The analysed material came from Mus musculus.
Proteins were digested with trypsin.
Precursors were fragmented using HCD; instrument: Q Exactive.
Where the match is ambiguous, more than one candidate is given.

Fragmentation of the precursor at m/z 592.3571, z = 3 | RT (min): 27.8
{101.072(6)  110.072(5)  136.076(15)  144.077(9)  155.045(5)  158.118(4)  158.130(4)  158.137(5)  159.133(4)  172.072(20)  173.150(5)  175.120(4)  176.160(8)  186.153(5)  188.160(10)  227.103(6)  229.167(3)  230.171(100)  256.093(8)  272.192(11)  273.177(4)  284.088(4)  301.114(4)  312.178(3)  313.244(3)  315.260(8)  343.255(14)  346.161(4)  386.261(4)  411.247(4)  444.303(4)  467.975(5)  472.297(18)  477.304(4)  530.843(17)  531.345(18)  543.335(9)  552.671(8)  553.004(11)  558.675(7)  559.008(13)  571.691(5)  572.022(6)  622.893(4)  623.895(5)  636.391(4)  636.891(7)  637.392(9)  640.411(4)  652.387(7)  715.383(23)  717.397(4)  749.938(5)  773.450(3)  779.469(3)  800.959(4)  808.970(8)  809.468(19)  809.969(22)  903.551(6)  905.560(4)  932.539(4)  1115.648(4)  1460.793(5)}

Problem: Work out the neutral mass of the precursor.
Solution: Neutral mass: 1774.049 Da; formula: (m/z − 1.00728) × 3.

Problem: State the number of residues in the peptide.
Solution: Its length is 10 residues.

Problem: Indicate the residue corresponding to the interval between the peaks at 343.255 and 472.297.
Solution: For a gap of 129.042, the match is glutamate (E), with residue mass 129.043.

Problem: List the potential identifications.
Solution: [TMT6plex]-LEAGDK[TMT6plex]K[TMT6plex]PET
Posterior probability: 98%

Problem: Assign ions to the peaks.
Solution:
y3 346.16
y5^2 530.84
y8^2 652.39
b1 343.26
b2 472.30
b3 543.34
b5 715.38
a1 315.26
a2 444.30
cleaved tag 230.17
y5^2 iso1 531.35

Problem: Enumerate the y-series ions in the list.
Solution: y3, y5 and y8.

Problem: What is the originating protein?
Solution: NADH dehydrogenase [ubiquinone] iron-sulfur protein 3, mitochondrial (Ndufs3, Q9DCT2), residues 253 to 262.

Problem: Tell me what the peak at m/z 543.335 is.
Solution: m/z 543.335, ion b3, the first 3 residues (LEA), charge 1+.